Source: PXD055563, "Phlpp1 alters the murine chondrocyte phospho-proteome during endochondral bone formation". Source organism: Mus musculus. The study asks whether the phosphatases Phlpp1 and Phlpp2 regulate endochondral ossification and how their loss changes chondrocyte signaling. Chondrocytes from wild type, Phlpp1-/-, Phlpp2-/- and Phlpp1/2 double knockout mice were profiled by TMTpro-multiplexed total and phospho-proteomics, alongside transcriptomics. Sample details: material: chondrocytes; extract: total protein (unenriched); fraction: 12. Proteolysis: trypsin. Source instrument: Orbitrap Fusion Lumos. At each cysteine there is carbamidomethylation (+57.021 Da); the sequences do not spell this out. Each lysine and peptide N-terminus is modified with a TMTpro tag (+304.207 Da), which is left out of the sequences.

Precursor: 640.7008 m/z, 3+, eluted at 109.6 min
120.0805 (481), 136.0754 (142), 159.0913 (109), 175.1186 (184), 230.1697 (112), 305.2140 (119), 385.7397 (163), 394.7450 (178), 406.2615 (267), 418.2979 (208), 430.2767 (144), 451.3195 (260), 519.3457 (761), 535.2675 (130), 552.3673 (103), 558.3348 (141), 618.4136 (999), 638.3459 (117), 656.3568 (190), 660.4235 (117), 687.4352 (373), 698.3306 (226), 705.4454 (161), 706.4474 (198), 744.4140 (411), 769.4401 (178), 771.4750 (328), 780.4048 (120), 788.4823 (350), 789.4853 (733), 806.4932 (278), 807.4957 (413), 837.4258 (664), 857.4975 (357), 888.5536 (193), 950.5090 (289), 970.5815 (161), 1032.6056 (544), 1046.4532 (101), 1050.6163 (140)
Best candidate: TSTADGLLLWQGVVR
How sure: confident, 99%
Other candidates: none in contention
Mods: only the fixed ones | Theoretical neutral mass: 1919.0801 Da | Mass error: +0.2 ppm | Backbone bonds with an ion: 9 of 14 | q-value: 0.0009 | Protein match: Basement membrane-specific heparan sulfate proteoglycan core protein (Hspg2, Q05793) | Organism: Mus musculus | Precursor neutral mass: 1919.081 Da
Peak assignments:
120.0805 481 ?
136.0754 142 ?
159.0913 109 W immonium
175.1186 184 y(1)
230.1697 112 ?
305.2140 119 whole tag
385.7397 163 ?
394.7450 178 ?
406.2615 267 b(1)
418.2979 208 ?
430.2767 144 y(4)
451.3195 260 ?
519.3457 761 ?
535.2675 130 ?
552.3673 103 ?
558.3348 141 y(5)
618.4136 999 ?
638.3459 117 ?
656.3568 190 ?
660.4235 117 ?
687.4352 373 ?
698.3306 226 ?
705.4454 161 ?
706.4474 198 ?
744.4140 411 y(6)
769.4401 178 ?
771.4750 328 ?
780.4048 120 b(5)
788.4823 350 ?
789.4853 733 ?
806.4932 278 ?
807.4957 413 ?
837.4258 664 b(6)
857.4975 357 y(7)
888.5536 193 ?
950.5090 289 b(7)
970.5815 161 y(8)
1032.6056 544 ?
1046.4532 101 ?
1050.6163 140 ?